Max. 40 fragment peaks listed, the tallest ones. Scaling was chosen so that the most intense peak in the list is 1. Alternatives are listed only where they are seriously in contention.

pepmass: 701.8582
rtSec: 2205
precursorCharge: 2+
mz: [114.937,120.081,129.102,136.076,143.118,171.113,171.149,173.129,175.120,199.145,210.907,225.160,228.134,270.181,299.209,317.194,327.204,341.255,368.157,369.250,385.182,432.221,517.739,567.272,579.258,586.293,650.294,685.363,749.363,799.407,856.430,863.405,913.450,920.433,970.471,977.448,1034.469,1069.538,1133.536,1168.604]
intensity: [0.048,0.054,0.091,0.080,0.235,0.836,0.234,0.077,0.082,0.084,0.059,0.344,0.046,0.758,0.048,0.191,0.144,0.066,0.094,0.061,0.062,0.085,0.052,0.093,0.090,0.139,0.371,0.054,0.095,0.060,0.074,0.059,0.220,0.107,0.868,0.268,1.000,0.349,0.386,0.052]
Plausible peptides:
- VAVVGGGNVAM[Oxidation]DAAR (99%)
Mass error: -1.1 ppm
Matched intensity: 88%
From protein: Glutamate synthase (aspB1, Q18C58)
Position in protein: 283-297
Taxon: Clostridioides difficile
Measured neutral mass: 1401.702 Da
Order taken from the database: V1-A2
What each peak is:
y(1)+: 175.120
y(3)+: 317.194
y(4)+: 432.221
y(5)+: 579.258
y(6)+: 650.294
y(7)+: 749.363
y(8)+: 863.405
y(9)+: 920.433
y(10)+: 977.448
y(11)+: 1034.469
y(11)++: 517.739
y(12)+: 1133.536
y(12)++: 567.272
b(2)+: 171.113
b(3)+: 270.181
b(4)+: 369.250
y(6)-CH4SO+: 586.293
y(7)-CH4SO+: 685.363
y(8)-CH4SO+: 799.407
y(9)-CH4SO+: 856.430
y(10)-CH4SO+: 913.450
y(11)-CH4SO+: 970.471
y(12)-CH4SO+: 1069.538
y(13)-CH4SO+: 1168.604
a(2)+: 143.118
a(4)+: 341.255
VV-CO internal: 171.149
VV internal: 199.145
AVVG internal: 327.204

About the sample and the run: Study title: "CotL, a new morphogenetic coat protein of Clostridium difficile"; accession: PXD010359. Organism(s): Clostridioides difficile 630. The protease used was trypsin. The measurements used Q Exactive HF as the mass spectrometer and HCD for fragmentation.